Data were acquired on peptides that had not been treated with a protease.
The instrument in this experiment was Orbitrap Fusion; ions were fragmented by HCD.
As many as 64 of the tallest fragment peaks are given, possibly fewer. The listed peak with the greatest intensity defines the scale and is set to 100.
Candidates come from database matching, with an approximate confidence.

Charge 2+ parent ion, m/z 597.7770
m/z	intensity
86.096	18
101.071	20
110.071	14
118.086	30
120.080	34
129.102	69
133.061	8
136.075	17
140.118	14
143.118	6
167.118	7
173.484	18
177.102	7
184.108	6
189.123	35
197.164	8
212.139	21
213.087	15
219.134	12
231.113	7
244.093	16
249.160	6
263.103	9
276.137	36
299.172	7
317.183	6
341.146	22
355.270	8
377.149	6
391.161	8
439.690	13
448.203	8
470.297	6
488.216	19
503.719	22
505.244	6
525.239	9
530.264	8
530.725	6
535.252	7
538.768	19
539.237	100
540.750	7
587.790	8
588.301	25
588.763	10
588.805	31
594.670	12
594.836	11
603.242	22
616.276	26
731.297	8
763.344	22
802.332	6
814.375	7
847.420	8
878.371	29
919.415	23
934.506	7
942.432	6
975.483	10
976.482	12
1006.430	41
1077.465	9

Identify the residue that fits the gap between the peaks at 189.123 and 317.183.
The spacing of 128.060 matches glutamine (Q), whose residue mass is 128.059.

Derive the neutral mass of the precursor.
A neutral mass of 1193.539 Da follows from (m/z − 1.00728) × 2.

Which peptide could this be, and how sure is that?
1. KM(ox)PDQFDQAV [99%]

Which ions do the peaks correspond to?
539.24 b_9²⁺
1006.43 b_8
276.14 b_2
189.12 y_2
120.08 F immonium
118.09 y_1
878.37 b_7
616.28 b_5
919.42 y_8
603.24 int. PDQFD
503.72 b_8²⁺
341.15 int. PDQ
763.34 b_6
212.14 b_2-CH4SO
101.07 Q immonium
488.22 b_4
244.09 int. DQ
213.09 int. PD
439.69 b_7²⁺
1077.47 b_9
263.10 int. FD
731.30 int. PDQFDQ
391.16 int. DQF
299.17 y_3-H2O
814.38 b_7-CH4SO
530.73 b_9-NH3²⁺
942.43 b_8-CH4SO
317.18 y_3

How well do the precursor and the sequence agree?
The calculated m/z comes out at 597.7766, for an error of +0.6 ppm.

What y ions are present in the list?
y1, y2, y3 and y8.